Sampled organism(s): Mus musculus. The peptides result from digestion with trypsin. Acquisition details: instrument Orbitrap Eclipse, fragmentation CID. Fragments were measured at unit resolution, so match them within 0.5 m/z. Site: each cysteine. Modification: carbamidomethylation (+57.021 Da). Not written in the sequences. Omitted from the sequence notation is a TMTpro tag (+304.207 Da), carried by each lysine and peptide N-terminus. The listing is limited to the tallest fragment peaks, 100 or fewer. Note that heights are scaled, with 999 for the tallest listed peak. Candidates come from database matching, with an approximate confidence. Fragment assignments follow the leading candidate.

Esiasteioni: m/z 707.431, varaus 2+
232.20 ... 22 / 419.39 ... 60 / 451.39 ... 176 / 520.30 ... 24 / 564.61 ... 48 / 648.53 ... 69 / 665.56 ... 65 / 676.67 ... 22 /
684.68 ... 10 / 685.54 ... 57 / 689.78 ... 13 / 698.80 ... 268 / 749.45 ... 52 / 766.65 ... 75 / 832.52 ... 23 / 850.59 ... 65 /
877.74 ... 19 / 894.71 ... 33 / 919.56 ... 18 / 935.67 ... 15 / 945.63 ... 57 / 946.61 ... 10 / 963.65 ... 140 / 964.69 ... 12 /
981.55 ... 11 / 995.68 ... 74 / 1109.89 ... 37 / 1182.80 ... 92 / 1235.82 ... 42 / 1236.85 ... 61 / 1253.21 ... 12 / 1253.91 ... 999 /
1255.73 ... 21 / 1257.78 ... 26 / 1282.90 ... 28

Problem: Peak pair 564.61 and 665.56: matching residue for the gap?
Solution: The interval measures 100.95 and matches threonine (T), residue mass 101.05.

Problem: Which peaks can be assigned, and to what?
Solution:
y1+	451.39
y2+	564.61
y3+	665.56
y4+	766.65
y5+	894.71
y6+	995.68
b1+	419.39
b2+	520.30
b4+	749.45
b5+	850.59
b6+	963.65
b5-H2O+	832.52
b6-H2O+	945.63
p-H2O++	698.80
b6+ M+1	964.69

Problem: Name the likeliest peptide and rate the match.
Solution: NTQTTIK (99%)

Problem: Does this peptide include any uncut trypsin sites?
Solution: Count: 0.

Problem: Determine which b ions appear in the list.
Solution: b1, b2, b4, b5 and b6.

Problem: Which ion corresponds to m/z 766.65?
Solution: That peak, m/z 766.65, is y4+: the last 4 residues (TTIK), charge 1+.

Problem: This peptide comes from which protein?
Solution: Heterogeneous nuclear ribonucleoprotein K (Hnrnpk, P61979), residues 173 to 179.